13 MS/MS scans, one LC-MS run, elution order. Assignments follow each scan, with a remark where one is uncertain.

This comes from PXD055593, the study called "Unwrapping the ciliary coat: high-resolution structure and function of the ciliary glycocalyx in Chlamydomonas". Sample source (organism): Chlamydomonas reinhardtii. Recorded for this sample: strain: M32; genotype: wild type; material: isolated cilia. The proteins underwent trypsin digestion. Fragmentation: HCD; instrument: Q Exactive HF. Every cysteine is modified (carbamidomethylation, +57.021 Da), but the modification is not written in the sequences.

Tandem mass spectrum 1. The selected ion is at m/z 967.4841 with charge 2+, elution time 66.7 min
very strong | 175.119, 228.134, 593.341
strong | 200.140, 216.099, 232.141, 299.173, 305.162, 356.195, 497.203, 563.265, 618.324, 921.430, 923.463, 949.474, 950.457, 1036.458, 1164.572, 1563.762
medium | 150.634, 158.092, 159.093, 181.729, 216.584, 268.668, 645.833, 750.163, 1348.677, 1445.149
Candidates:
  NLAASQALKDTSDGTSPTR selected as M+1 (fairly high)
  NLAASQ(deam)ALKDTSDGTSPTR (very low)
The 1 Da shift has two readings: isotope or deamidation.
Calculated monoisotopic mass: 1931.9548 Da; Intensity explained: 50%; Bonds covered: 8 of 18
Annotated peaks for the first candidate:
175.119 y1 +R
618.324 y6
921.430 y9 +TSD
1036.458 y10 +D
1348.677 y13 +ALK
1563.762 y15 +SQ
228.134 b2 +NL
299.173 b3 +A
158.092 y1-NH3
356.195 y3-NH3
200.140 a2
216.099 internal SQ

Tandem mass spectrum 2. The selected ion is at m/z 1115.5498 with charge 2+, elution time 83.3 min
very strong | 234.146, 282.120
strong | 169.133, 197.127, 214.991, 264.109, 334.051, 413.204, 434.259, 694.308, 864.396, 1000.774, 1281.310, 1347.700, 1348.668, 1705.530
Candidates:
  SGHPVTDSTPPGGGAGTATFSISK selected as M+1 (low)
Annotated peaks:
234.146 y2 +SK
434.259 y4 +SI
1347.700 y15
282.120 b3 +SGH
694.308 b7
264.109 b3-H2O
864.396 b9-H2O
169.133 internal PV-CO
197.127 internal PV
413.204 internal PVTD

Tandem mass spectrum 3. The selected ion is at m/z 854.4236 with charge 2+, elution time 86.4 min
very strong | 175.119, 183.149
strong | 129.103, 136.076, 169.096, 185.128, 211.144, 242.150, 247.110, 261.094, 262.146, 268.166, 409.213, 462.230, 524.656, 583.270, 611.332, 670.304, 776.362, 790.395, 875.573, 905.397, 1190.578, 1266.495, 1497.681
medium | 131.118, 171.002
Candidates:
  PIGSYTALEGQEAESR (fairly high)
Calculated monoisotopic mass: 1706.8111 Da; Error: +12.6 ppm; Intensity explained: 45%; Bonds covered: 5 of 15
Annotated peaks:
175.119 y1 +R
462.230 y4 +AES
905.397 y8
1497.681 y14
211.144 b2 +PI
268.166 b3 +G
183.149 a2
185.128 internal AL
136.076 Y immonium

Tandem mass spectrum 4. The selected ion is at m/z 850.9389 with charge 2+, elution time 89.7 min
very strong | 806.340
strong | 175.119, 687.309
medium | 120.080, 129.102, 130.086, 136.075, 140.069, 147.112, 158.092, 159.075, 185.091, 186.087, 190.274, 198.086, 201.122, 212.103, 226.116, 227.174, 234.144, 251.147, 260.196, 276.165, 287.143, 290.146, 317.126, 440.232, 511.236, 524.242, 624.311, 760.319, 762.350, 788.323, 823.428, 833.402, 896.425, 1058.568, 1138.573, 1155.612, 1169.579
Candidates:
  QTTTNPPCVGIASNIK (fairly high)
Calculated monoisotopic mass: 1699.8563 Da; Error: +4.1 ppm; Intensity explained: 16%; Bonds covered: 4 of 15
Annotated peaks:
147.112 y1 +K
260.196 y2 +I
1058.568 y10
1155.612 y11 +P
129.102 y1-H2O
130.086 y1-NH3
1138.573 y11-NH3
212.103 b2-H2O

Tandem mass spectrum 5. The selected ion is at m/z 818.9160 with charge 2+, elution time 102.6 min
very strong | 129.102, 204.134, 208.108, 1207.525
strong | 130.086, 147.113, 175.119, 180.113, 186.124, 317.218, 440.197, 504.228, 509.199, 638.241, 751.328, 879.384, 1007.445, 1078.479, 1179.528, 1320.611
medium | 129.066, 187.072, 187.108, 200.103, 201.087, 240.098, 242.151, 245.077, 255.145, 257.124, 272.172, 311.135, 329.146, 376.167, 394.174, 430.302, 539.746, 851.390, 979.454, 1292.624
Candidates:
  QPGED(-h2o)ELQQAEILGK (very low)
  QPGEDELQQAE(-h2o)ILGK (very low)
  QPGEDE(-h2o)LQQAEILGK (very low)
  QPGE(-h2o)DELQQAEILGK (very low)
The peaks do not settle the modification site.
Annotated peaks for the first candidate:
147.113 y1 +K
204.134 y2 +G
317.218 y3 +L
430.302 y4 +I
509.199 b5
638.241 b6 +E
751.328 b7 +L
879.384 b8 +Q
1007.445 b9 +Q
1078.479 b10 +A
1207.525 b11 +E
1320.611 b12 +I
129.102 y1-H2O
130.086 y1-NH3
186.124 y2-H2O
187.108 y2-NH3
208.108 b2-H2O
394.174 b4-H2O
255.145 a3
851.390 a8
979.454 a9
1179.528 a11
187.072 internal GE
200.103 internal QA
201.087 internal AE
242.151 internal LQ
257.124 internal QQ
311.135 internal QAE-H2O
329.146 internal QAE

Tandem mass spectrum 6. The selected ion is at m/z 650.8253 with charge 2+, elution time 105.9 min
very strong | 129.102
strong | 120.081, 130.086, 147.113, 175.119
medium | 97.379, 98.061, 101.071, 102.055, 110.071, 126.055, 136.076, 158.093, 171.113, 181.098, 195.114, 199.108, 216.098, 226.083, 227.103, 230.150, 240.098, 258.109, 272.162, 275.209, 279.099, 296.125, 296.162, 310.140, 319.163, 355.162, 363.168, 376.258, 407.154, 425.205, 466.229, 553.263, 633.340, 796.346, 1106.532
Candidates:
  PPTEQNEETKK (high)
Calculated monoisotopic mass: 1299.6307 Da; Error: +4.1 ppm; Intensity explained: 47%; Bonds covered: 8 of 10
Annotated peaks:
147.113 y1 +K
275.209 y2 +K
376.258 y3 +T
1106.532 y9
195.114 b2 +PP
296.162 b3 +T
425.205 b4 +E
553.263 b5 +Q
796.346 b7 +NE
129.102 y1-H2O
130.086 y1-NH3
101.071 Q immonium
102.055 E immonium

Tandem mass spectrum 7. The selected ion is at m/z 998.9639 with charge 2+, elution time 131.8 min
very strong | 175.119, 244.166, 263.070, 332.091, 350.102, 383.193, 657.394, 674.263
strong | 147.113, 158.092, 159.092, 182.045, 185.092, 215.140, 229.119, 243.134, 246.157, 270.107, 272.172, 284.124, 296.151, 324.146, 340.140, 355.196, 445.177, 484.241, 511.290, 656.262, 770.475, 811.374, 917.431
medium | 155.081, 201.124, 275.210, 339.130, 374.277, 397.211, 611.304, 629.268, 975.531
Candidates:
  DM(ox)SLIEVEFPN(deam)GSTTDPK (very low)
Annotated peaks:
147.113 y1 +K
244.166 y2 +P
263.070 b2 +DM(ox)
350.102 b3 +S
332.091 b3-H2O
445.177 b4-H2O
270.107 internal PN(deam)G

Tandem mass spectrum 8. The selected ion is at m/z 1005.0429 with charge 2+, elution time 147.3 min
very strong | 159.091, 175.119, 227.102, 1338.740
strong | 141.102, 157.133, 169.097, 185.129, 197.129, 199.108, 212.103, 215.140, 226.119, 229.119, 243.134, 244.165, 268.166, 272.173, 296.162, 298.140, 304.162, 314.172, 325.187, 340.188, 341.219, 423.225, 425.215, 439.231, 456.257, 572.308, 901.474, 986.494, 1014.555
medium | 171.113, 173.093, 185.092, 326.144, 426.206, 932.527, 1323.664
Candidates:
  ASAPELTPQVLASLSSPPSR selected as M+1 (medium)
Annotated peaks:
175.119 y1 +R
456.257 y4 +PPS
901.474 y9
1014.555 y10 +L
1338.740 y13 +PQV
439.231 y4-NH3
212.103 b3-H2O
298.140 internal APE
325.187 internal PQV
340.188 internal PEL
341.219 internal QVL

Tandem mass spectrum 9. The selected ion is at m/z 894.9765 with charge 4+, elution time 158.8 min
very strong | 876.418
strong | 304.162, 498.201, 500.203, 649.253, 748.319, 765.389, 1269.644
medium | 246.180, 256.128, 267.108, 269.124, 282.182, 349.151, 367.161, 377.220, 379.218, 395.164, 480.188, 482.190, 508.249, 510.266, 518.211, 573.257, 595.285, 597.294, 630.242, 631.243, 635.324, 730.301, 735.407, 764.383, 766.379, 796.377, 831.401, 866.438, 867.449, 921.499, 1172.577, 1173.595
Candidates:
  KPQPGNLWPALQETAIQASFKPPTSNIALGDER selected as M+2 (low)
Annotated peaks:
304.162 y2 +ER
1172.577 y11
1269.644 y12 +P
635.324 y12++
735.407 b7
921.499 b8 +W
764.383 y14-NH3++

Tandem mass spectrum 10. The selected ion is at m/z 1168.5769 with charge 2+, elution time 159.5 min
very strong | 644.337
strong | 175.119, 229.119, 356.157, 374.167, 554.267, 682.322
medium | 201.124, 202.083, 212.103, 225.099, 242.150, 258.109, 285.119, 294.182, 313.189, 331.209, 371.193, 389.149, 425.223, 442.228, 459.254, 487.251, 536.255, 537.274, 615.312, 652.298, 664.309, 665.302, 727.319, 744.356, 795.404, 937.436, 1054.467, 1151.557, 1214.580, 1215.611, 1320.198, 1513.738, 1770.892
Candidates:
  DLAQHSGLDALAAALEDPSEGVR selected as M+1 (fairly high)
Calculated monoisotopic mass: 2334.1452 Da; Intensity explained: 39%; Bonds covered: 8 of 22
Annotated peaks:
175.119 y1 +R
331.209 y3 +GV
644.337 y6 +PSE
1513.738 y15
1770.892 y18 +SGL
229.119 b2 +DL
652.298 b6
937.436 b9 +GLD
201.124 a2
313.189 internal LAQ
371.193 internal DALA

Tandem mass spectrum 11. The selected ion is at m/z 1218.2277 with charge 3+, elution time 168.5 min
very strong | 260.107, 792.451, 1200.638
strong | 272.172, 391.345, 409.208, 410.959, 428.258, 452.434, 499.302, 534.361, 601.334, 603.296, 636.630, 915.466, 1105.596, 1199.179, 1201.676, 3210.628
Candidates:
  GMMQYLNTVEVMDCGSQMWSTPPVDHGVAPVGR selected as M+3 (low)
Annotated peaks:
428.258 y4
499.302 y5 +A
792.451 y8 +HGV
1200.638 y12
409.208 internal PPVD

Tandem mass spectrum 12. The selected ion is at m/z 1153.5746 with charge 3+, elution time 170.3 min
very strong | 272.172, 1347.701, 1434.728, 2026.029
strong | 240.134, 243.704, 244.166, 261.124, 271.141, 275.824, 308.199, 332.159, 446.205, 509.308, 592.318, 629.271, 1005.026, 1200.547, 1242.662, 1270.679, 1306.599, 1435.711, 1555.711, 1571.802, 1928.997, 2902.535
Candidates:
  VNGCAAGAVGGPYAWPPLFHSPGVQSELAEVYR selected as M+2 (low)
Annotated peaks:
1347.701 y12
1434.728 y13 +S
1571.802 y14 +H
1928.997 y17 +PLF
2026.029 y18 +P
271.141 b3 +VNG
1005.026 y18-NH3++
261.124 internal PY
308.199 internal PPL
332.159 internal PYA

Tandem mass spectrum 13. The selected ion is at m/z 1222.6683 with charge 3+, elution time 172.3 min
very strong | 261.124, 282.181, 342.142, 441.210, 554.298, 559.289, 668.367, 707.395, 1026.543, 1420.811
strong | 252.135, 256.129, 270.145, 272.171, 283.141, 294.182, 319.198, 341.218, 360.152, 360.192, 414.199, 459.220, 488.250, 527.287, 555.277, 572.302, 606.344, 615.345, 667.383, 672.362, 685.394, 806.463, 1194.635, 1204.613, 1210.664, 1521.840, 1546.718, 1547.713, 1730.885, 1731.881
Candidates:
  SGNTVLLIGSAGGNAPYVQATTATPIALGYVTSSIATK selected as M+1 (medium)
  SGNTVLLIGSAGGN(deam)APYVQATTATPIALGYVTSSIATK (very low)
The 1 Da shift has two readings: isotope or deamidation.
Annotated peaks for the first candidate:
319.198 y3 +ATK
606.344 y6 +SSI
707.395 y7 +T
806.463 y8 +V
1026.543 y10 +GY
1210.664 y12 +AL
1420.811 y14 +PI
1521.840 y15 +T
360.152 b4
459.220 b5 +V
572.302 b6 +L
685.394 b7 +L
342.142 b4-H2O
441.210 b5-H2O
554.298 b6-H2O
555.277 b6-NH3
667.383 b7-H2O
668.367 b7-NH3
252.135 internal ATP-H2O
261.124 internal PY
270.145 internal ATP
282.181 internal PIA
283.141 internal NAP
360.192 internal PYV
488.250 internal PYVQ
559.289 internal PYVQA